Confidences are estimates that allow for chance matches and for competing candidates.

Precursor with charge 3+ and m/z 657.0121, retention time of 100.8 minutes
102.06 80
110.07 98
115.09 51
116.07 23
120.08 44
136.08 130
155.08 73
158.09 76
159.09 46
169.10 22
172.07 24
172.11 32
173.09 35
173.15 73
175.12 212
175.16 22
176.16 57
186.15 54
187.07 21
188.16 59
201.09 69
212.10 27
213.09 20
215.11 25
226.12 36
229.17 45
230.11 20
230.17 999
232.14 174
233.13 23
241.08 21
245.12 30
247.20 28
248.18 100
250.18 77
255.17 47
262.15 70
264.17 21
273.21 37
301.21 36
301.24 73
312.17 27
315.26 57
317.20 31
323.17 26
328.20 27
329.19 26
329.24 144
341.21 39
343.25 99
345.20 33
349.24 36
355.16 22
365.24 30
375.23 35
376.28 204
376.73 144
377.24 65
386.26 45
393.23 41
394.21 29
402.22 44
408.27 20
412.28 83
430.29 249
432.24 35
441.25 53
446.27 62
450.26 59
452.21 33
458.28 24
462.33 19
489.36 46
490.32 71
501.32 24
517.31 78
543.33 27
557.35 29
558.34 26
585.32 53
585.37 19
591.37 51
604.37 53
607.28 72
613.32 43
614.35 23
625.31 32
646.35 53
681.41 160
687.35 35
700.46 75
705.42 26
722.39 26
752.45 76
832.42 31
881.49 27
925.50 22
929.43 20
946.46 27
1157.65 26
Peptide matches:
1) [+229.1629]-VTPPGAEAANGEEAALSR, 0.99
Mods: a TMT 6/10/11-plex tag on the N-terminus
Formula: C80[13C]4H138N23[15N]O30
Precursor error: +1.5 ppm
Explained intensity: 43%
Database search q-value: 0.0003
Residues the ladder does not order: P3-G5, G11-E12
Peaks accounted for: 102.06 is immonium E, 158.09 is y1-17, 175.12 is y1, 226.12 is internal PGA, 230.17 is tag ion, 245.12 is y2-17, 262.15 is y2, 301.24 is a1, 323.17 is internal PPGA, 329.24 is b1, 355.16 is internal PGAE, 375.23 is y3, 412.28 is b2-18, 430.29 is b2, 446.27 is y4, 452.21 is internal PPGAE, 517.31 is y5, 646.35 is y6, 681.41 is b5, 752.45 is b6, 832.42 is y8, 881.49 is b7, 929.43 is y9-17, 946.46 is y9

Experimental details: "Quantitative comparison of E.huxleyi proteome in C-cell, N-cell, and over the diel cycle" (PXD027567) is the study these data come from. Sampled organism(s): Emiliania huxleyi. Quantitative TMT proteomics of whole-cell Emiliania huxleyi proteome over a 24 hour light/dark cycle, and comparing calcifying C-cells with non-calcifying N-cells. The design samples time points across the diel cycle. Proteins were digested with trypsin. Fragmentation: HCD; instrument: Q Exactive HF.